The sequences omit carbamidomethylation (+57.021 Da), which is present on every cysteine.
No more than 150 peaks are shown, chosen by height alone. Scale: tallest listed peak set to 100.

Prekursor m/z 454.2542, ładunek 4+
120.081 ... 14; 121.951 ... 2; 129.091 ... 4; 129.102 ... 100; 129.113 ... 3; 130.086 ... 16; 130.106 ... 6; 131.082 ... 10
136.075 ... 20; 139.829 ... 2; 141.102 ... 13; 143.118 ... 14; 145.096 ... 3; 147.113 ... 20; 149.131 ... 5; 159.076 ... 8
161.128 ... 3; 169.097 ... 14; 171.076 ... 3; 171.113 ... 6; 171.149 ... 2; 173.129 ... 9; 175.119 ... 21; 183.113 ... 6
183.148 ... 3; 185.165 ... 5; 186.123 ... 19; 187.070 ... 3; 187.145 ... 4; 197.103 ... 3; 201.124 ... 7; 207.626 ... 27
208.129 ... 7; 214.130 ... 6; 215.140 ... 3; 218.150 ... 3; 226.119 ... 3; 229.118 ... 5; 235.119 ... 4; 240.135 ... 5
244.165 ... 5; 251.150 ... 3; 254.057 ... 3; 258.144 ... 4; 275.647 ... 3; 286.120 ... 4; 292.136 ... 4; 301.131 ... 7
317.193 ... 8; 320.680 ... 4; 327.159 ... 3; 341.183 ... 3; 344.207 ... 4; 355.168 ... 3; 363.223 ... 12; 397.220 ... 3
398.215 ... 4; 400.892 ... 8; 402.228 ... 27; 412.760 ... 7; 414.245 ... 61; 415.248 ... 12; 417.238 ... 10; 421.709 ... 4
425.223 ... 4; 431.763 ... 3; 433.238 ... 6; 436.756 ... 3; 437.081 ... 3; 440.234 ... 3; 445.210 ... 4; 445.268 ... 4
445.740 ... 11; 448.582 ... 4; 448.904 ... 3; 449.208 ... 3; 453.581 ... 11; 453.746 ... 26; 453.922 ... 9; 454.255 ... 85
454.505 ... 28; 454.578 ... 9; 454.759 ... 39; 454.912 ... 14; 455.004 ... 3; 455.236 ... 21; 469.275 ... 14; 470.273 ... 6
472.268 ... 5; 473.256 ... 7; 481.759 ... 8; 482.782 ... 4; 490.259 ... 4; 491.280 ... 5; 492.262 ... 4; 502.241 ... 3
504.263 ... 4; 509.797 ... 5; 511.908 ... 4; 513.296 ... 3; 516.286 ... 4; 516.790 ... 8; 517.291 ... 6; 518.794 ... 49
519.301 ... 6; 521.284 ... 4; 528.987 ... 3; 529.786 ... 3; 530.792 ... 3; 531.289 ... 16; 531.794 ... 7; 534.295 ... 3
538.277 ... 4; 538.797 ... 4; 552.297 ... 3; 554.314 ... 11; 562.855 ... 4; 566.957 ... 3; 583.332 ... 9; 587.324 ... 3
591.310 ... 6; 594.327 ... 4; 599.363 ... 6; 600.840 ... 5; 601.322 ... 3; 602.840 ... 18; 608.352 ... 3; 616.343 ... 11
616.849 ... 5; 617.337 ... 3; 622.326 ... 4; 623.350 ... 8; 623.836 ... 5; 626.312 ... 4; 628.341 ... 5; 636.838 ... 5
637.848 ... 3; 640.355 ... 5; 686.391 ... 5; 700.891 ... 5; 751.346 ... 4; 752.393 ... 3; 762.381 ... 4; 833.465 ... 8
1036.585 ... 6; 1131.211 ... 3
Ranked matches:
  GRPSGKGIVEFSGKPAAR - very high
Modifications: none
Molecular formula: C79H132N26O23
Monoisotopic mass: 1812.9959 Da
Precursor mass error: -4.5 ppm
Cleavages seen: 13 of 17
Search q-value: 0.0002
Protein: Non-POU domain-containing octamer-binding protein (NONO, Q15233)
Species: Homo sapiens
Neutral mass: 1812.988 Da
Order not fixed by the main ion series: G1-R2, P3-S4, G5-K6
Peaks accounted for: 120.081: immonium F, 129.113: immonium R, 175.119: y1+, 197.103: b2-NH3+, 207.626: y4++, 208.129: y4++ isotope, 214.130: b2+, 240.135: int(PAA), 317.193: y3+, 320.680: b7++, 397.220: y4-NH3+, 398.215: b4+, 414.245: y4+, 415.248: y4+ isotope, 417.238: y8++, 454.255: p++++, 454.505: p++++ isotope, 454.759: p++++ 2nd isotope, 481.759: y9++, 491.280: b10++, 531.289: y10++, 531.794: y10++ isotope, 534.295: y16+++, 583.332: b6+, 599.363: y6+, 616.343: y12++, 616.849: y12++ isotope, 636.838: b13++, 640.355: b7+, 686.391: y7+, 700.891: b14++, 833.465: y8+

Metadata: The sample was obtained from Homo sapiens. Protease for the digest: trypsin. The measurements used Orbitrap Fusion Lumos as the mass spectrometer and HCD for fragmentation.